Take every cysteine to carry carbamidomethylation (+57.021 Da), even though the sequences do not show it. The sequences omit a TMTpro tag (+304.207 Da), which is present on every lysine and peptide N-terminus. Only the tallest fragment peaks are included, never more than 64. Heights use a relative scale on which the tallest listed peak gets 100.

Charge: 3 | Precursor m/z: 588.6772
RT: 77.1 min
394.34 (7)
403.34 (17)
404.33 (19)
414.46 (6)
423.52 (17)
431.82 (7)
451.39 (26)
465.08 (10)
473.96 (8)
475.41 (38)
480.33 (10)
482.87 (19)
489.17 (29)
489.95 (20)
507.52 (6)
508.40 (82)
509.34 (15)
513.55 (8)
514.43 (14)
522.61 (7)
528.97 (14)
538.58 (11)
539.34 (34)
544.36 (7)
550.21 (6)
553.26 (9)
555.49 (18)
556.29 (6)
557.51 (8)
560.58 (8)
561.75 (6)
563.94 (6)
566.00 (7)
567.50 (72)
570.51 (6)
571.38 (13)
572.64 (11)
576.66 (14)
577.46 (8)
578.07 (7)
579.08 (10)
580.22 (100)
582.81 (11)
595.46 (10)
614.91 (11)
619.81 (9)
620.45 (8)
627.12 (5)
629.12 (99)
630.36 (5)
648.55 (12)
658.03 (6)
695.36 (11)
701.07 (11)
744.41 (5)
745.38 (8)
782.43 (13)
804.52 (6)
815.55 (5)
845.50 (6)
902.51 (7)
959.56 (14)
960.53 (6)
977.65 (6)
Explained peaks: y1 = 451.39; y2 = 508.40; y3 = 595.46; y5 2+ = 403.34; y6 2+ = 431.82; b5 = 744.41; b6 = 815.55; b7 = 902.51; b8 = 959.56; b8 2+ = 480.33; b9 2+ = 528.97; b11 2+ = 629.12; b12-H2O 2+ = 648.55; a3 = 544.36; b2 or y7 2+ = 475.41; precursor-H2O 3+ = 582.81; y2 isotope = 509.34; b8 isotope = 960.53
Top hit: GIPGDASGPLSGK
Certainty: 0.99
Calculated monoisotopic mass: 1763.0074 Da
Explained intensity: 38%
Backbone bonds with an ion: 8 of 12
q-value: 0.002
Measured neutral mass: 1763.010 Da
Order not fixed by the main ion series: G1-D5

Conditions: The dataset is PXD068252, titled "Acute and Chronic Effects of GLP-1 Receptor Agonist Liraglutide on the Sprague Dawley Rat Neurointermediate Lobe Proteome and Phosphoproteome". The sample is from Rattus norvegicus. Conditions of this sample: material: neurointermediate lobe of pituitary; strain: Sprague Dawley; fraction: 10. The proteins underwent trypsin digestion. Note that the data were acquired on Orbitrap Fusion Lumos with CID fragmentation. Low-resolution MS/MS; allow 0.5 m/z on fragment masses.